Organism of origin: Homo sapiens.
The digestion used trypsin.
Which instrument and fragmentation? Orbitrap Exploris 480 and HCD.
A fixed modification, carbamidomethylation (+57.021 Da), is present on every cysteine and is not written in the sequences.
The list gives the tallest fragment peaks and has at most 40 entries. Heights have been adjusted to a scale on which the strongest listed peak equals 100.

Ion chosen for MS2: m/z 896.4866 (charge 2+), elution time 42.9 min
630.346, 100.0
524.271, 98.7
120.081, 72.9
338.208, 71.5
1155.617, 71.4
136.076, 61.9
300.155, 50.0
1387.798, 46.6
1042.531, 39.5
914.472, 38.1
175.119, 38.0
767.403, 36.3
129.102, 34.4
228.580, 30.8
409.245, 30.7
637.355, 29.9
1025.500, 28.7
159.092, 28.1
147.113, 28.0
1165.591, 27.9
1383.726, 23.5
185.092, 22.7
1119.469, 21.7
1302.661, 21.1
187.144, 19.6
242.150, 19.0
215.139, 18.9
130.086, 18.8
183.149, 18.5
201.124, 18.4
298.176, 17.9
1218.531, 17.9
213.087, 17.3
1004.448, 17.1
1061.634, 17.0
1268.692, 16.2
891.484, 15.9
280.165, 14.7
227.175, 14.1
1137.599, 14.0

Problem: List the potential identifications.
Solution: [-17.0265]-QLLADIIQFHPGDTLK
How sure: confident

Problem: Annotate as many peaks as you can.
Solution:
120.081 → immonium F
129.102 → y1-H2O
130.086 → y1-NH3
147.113 → y1
187.144 → int TL-CO
215.139 → int TL
227.175 → int LL
242.150 → int IQ
300.155 → int LAD
338.208 → b3
409.245 → b4
524.271 → b5
630.346 → y6
637.355 → b6
767.403 → y7
914.472 → y8
1025.500 → y9-NH3
1042.531 → y9
1137.599 → y10-H2O
1155.617 → y10
1268.692 → y11
1383.726 → y12

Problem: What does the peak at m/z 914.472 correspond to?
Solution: m/z 914.472 corresponds to y8, i.e. the last 8 residues (FHPGDTLK), charge 1+.

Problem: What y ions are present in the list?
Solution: y1, y6, y7, y8, y9, y10, y11 and y12.

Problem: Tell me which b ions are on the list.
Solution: b3, b4, b5 and b6.

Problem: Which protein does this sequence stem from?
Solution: Ras GTPase-activating-like protein IQGAP3 (IQGAP3, Q86VI3), residues 1371 to 1386.